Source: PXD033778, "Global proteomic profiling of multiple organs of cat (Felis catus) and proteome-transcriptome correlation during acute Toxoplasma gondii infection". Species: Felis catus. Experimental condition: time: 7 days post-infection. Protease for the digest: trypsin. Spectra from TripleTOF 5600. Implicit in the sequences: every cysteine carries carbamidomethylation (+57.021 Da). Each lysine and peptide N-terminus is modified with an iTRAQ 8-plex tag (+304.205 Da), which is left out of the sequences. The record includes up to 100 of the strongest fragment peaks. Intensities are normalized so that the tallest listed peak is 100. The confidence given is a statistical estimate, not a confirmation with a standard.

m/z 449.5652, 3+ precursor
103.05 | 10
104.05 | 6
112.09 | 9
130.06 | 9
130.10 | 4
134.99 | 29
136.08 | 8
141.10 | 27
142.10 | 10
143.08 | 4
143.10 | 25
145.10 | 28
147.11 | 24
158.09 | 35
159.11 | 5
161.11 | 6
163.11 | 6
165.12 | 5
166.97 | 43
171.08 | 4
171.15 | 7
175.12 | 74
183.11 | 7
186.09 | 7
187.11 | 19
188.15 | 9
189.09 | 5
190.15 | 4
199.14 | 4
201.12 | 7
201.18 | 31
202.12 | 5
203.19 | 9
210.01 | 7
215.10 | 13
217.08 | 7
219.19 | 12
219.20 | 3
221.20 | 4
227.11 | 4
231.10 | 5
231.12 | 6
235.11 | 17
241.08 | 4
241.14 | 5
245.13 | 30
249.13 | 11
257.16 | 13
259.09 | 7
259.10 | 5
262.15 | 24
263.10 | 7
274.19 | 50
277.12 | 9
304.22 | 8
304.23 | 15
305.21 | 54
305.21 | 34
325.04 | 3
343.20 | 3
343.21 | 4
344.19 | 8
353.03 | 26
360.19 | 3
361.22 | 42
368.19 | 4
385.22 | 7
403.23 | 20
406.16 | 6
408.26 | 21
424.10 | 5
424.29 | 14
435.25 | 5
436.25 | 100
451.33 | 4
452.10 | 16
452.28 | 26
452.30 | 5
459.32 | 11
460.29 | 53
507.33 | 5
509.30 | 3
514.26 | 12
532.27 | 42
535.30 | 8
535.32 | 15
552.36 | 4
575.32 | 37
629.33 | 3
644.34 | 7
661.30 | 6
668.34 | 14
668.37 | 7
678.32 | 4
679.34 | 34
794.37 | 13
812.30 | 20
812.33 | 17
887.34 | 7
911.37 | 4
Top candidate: FTDFEEVR
Chance of being right: 0.99
Molecular formula: C54[13C]7H91N14[15N]O19
Calculated monoisotopic mass: 1345.6821 Da
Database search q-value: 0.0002
Precursor neutral mass: 1345.674 Da
Residues whose order the peaks leave open: none
Annotated peaks:
| m/z | ion |
|---|---|
| 175.12 | y1 |
| 274.19 | y2 |
| 403.23 | y3 |
| 202.12 | y3^2 |
| 532.27 | y4 |
| 679.34 | y5 |
| 794.37 | y6 |
| 452.28 | b1 |
| 668.34 | b3 |
| 158.09 | y1-NH3 |
| 257.16 | y2-NH3 |
| 385.22 | y3-H2O |
| 514.26 | y4-H2O |
| 535.32 | b2-H2O |
| 424.29 | a1 |
| 406.16 | internal-FEE |
| 112.09 | imm. R-NH3 |
| 305.21 | whole tag |